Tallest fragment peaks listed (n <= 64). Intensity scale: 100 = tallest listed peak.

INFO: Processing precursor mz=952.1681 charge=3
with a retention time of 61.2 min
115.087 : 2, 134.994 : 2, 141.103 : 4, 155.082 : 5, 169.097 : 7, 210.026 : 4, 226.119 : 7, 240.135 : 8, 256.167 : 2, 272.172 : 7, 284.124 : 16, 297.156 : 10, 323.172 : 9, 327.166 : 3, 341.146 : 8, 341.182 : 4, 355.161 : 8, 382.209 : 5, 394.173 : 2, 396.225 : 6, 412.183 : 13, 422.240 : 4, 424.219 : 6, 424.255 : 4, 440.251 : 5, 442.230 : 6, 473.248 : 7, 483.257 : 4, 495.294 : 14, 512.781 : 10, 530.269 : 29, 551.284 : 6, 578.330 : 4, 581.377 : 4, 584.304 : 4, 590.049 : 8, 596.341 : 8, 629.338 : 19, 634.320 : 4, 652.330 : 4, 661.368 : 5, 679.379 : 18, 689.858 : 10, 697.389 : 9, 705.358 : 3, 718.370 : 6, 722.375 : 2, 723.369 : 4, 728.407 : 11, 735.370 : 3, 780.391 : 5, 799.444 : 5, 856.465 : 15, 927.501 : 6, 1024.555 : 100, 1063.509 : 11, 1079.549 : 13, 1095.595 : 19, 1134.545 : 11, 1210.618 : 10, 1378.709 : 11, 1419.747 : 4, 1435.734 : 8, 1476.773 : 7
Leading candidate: AALPAATTPGPGLETAGPADAPAGAVVGGGSPR - 0.99
Mods: none
Error: +7.1 ppm
Matched intensity: 80%
Bond coverage: 18 of 32
Protein match: D site-binding protein (DBP, Q10586)
Organism: Homo sapiens
Residues the ladder does not order: A1-L3, P4-A5, P9-A16, P18-A19, G29-S31, P32-R33
Fragment matches: y12 (1024.555) | y6 (530.269) | y7 (629.338) | y13 (1095.595) | b8-H2O (679.379) | internal PAD (284.124) | y10 (856.465) | b6 (495.294) | y25²⁺ (1079.549) | y8 (728.407) | y16 (1378.709) | y12²⁺ (512.781) | y14 (1210.618) | y16²⁺ (689.858) | internal AGPA (297.156) | b8 (697.389) | y17 (1435.734) | internal GPAD (341.146) | internal PADA (355.161) | internal PAA (240.135) | b7 (596.341) | internal AGP (226.119) | b17 (1476.773) | y2 (272.172) | y5 (473.248) | internal PA (169.097) | y11 (927.501) | internal PGPGLE (551.284) | internal PAGAV (396.225) | y17²⁺ (718.370) | internal PAATT (442.230) | y9 (799.444) | internal PG (155.082) | b7-H2O (578.330) | b5 (424.255) | internal PAAT (341.182) | internal PA-CO (141.103) | internal PGPGL (422.240) | b16 (1419.747) | internal TAGP (327.166) | a2 (115.087) | b3 (256.167)

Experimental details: Derived from Homo sapiens. The sample: strain: U2OS; material: cells; method: Q Exactive HF. Protease for the digest: trypsin. Acquired with HCD fragmentation.